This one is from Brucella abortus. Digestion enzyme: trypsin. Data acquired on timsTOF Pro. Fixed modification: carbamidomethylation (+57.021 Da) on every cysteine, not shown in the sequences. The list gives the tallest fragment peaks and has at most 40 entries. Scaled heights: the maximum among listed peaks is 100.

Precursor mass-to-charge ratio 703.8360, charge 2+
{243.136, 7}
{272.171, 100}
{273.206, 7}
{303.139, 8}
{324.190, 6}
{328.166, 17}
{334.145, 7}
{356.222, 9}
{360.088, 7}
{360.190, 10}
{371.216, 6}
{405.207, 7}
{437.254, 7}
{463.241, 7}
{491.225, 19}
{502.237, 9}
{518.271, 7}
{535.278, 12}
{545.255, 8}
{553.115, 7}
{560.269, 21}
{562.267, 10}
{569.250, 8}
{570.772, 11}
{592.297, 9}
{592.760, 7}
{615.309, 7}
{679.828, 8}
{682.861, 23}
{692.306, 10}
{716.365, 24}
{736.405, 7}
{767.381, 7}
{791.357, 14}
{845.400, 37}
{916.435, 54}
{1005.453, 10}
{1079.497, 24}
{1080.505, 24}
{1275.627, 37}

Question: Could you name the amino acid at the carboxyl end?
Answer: Arginine (R).

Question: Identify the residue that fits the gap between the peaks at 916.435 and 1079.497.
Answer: The peaks are 163.062 apart, matching tyrosine (Y) with residue mass 163.063.

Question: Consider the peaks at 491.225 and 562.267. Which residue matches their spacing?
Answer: Here the gap is 71.042, a match for alanine (A) with its residue mass of 71.037.

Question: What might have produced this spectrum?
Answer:
#1 MPVYAETLDDPR (confidence 99%)

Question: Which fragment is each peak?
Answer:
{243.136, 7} ?
{272.171, 100} y2
{273.206, 7} ?
{303.139, 8} ?
{324.190, 6} ?
{328.166, 17} b3
{334.145, 7} ?
{356.222, 9} ?
{360.088, 7} ?
{360.190, 10} internal-PVY
{371.216, 6} ?
{405.207, 7} ?
{437.254, 7} ?
{463.241, 7} ?
{491.225, 19} b4
{502.237, 9} ?
{518.271, 7} ?
{535.278, 12} ?
{545.255, 8} ?
{553.115, 7} ?
{560.269, 21} internal-PVYAE
{562.267, 10} b5
{569.250, 8} ?
{570.772, 11} ?
{592.297, 9} ?
{592.760, 7} ?
{615.309, 7} y5
{679.828, 8} ?
{682.861, 23} ?
{692.306, 10} ?
{716.365, 24} y6
{736.405, 7} ?
{767.381, 7} ?
{791.357, 14} ?
{845.400, 37} y7
{916.435, 54} y8
{1005.453, 10} ?
{1079.497, 24} y9
{1080.505, 24} y9 isotope
{1275.627, 37} y11